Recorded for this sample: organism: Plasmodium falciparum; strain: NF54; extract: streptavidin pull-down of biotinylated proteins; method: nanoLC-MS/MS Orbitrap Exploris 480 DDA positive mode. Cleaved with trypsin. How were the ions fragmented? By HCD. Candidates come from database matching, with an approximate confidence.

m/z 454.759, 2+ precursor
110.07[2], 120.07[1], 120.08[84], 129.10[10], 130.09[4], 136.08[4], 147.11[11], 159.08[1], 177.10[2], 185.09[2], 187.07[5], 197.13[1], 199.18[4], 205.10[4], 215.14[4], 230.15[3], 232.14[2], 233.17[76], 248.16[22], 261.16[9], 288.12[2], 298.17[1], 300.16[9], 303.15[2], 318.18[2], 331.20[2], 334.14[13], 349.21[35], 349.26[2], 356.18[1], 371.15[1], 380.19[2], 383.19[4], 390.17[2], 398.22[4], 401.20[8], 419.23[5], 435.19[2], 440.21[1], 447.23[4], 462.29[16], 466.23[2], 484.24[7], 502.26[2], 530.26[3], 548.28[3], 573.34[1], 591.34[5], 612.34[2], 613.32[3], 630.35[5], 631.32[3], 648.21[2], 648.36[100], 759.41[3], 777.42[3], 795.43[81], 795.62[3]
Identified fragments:
ion	m/z
F immonium	120.08
y1-H2O	129.10
y1-NH3	130.09
y1	147.11
GE-CO internal	159.08
FG-CO internal	177.10
GE internal	187.07
IT-H2O internal	197.13
FG internal	205.10
IT internal	215.14
y2-H2O	230.15
a2	233.17
y2	248.16
b2	261.16
GEI internal	300.16
b3	318.18
y3-H2O	331.20
FGE internal	334.14
y3	349.21
y7^2	398.22
GEIT internal	401.20
a4	419.23
b4	447.23
y4	462.29
y5	591.34
y6-H2O	630.35
y6	648.36
y7-H2O	777.42
y7	795.43
Best match: IFGEITTK
Posterior probability: 99%
Formula: C42H69N9O13 | Theoretical neutral mass: 907.5015 Da | Share of listed intensity explained: 89% | Bonds covered: 7 of 7 | Observed mass: 907.503 Da | Cleavage: one end was not made by the enzyme | Order not fixed by the main ion series: none